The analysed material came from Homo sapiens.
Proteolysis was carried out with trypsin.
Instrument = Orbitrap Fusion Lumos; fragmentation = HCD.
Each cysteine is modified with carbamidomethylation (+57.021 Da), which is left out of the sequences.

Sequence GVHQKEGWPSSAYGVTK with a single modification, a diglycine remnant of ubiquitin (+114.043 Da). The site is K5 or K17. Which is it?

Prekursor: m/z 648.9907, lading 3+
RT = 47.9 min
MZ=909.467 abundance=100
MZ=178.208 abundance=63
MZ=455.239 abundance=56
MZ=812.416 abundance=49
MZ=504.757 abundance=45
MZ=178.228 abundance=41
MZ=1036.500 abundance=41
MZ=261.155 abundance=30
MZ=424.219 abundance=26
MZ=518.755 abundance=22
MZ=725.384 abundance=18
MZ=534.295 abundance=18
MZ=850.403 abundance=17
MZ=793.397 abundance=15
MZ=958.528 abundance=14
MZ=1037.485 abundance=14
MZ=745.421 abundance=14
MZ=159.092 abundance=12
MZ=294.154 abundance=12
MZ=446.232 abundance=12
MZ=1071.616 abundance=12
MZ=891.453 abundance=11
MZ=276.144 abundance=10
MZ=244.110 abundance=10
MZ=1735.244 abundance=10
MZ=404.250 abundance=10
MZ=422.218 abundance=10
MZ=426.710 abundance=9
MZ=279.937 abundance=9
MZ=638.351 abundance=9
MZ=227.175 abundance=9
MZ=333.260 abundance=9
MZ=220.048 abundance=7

Site = K5; peptide = GVHQK[GG]EGWPSSAYGVTK. The fragment evidence, y9^2 at 455.239, y8 at 812.416 and y9 at 909.467, agrees with K5 but not with K17.

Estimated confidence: 99%
Explained peaks:
immonium W	159.09
int(GW)	244.11
b3-H2O	276.14
b3	294.15
y4	404.25
b4	422.22
y9-H2O^2	446.23
y9^2	455.24
b8^2	518.76
y6	638.35
y7	725.38
b6	793.40
y8	812.42
y9-H2O	891.45
y9	909.47
b8	1036.50